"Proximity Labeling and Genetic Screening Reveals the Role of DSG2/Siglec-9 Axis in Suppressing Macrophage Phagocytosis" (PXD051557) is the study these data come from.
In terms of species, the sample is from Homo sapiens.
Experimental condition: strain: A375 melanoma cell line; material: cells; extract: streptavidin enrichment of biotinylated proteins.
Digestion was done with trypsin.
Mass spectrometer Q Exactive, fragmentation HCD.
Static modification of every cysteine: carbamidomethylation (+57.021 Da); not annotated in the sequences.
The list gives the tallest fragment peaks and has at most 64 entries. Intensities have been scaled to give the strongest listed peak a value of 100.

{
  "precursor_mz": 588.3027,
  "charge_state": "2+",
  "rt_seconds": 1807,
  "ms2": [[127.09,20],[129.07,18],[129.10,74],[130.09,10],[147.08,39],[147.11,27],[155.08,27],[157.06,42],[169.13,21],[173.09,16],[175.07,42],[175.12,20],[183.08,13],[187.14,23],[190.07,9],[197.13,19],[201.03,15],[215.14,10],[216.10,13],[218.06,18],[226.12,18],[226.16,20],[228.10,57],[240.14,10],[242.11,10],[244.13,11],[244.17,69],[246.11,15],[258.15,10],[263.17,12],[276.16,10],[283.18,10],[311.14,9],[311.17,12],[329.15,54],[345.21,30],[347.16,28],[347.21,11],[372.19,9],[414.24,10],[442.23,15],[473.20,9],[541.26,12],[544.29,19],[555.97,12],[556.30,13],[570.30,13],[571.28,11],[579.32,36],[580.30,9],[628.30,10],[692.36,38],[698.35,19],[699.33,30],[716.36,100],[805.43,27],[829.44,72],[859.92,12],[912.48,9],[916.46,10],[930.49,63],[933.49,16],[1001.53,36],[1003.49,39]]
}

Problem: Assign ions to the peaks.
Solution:
y6 716.36
y1-18 129.10
y7 829.44
y2 244.17
y8 930.49
b3-18 228.10
b4-18 329.15
b2 175.07
b2-18 157.06
a2 147.08
y9 1001.53
y6-17 699.33
y3 345.21
b4 347.16
AT-18 internal 155.08
y1 147.11
TI-28 internal 187.14
y2-18 226.16
y6-18 698.35
TI-18 internal 197.13
AT internal 173.09
b3 246.11
b5-18 442.23
TI internal 215.14
ATIQ internal 414.24
y1-17 130.09
QNET internal 473.20
y8-18 912.48

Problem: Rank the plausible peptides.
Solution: SSATIQNETPK (prob. 0.99)

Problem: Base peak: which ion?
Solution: m/z 716.36: y6, the last 6 residues (QNETPK), charge 1+.

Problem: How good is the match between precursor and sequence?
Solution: m/z (calc) = 588.2988; error = +6.7 ppm.

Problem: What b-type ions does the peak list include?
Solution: b2, b3 and b4.